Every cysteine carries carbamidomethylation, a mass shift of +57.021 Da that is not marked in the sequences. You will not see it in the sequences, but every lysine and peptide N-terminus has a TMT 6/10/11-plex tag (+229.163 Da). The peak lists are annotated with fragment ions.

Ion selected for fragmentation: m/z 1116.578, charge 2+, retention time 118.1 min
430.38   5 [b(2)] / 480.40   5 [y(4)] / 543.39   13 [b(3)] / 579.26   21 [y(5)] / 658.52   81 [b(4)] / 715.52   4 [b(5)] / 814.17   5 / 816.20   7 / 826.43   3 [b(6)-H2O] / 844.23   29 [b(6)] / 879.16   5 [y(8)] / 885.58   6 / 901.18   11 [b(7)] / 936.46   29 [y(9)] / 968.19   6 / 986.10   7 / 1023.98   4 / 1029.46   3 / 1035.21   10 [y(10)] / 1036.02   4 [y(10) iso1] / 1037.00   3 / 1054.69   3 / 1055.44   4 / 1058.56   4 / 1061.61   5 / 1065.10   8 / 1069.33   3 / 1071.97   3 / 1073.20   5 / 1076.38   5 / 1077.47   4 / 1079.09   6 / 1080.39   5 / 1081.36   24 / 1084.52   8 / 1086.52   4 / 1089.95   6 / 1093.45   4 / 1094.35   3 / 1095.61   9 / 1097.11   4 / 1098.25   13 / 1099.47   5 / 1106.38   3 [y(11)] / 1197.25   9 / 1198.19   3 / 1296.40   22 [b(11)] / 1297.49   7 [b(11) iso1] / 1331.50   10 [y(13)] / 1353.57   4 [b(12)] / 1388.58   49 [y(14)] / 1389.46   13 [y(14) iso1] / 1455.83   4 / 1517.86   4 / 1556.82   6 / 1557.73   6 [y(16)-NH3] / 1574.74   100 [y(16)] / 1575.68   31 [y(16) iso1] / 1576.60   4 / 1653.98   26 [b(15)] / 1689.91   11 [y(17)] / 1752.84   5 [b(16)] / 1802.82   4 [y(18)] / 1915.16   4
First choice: SLLDGEGPQAVGGQDVAFSR - 99%
Modifications: only the fixed ones | Intensity explained: 71% | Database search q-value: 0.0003 | Species: Homo sapiens | Neutral mass: 2231.141 Da | Residues whose order the peaks leave open: S1-L2, P8-Q9, G13-D15, A17-R20

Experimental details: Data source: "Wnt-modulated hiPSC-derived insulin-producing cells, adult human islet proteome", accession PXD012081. Source organism: Homo sapiens. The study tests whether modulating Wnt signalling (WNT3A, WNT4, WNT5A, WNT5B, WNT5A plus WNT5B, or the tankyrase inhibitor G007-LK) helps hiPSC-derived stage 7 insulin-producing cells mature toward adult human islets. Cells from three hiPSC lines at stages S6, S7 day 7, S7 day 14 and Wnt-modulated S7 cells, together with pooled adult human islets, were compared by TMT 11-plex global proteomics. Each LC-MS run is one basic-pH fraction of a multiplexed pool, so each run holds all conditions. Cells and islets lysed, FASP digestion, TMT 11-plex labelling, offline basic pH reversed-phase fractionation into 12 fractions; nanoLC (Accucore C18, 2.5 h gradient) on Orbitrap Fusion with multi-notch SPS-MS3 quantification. Conditions of this sample: run type: fraction series; material: hiPSC-derived pancreatic endocrine cells and adult pancreatic islets (mixed in TMT pool); extract: basic pH reversed-phase peptide fraction. The peptides result from digestion with trypsin. Mass spectrometer: Orbitrap Fusion. Fragmentation method: CID. Expect fragment mass errors of up to 0.5 m/z.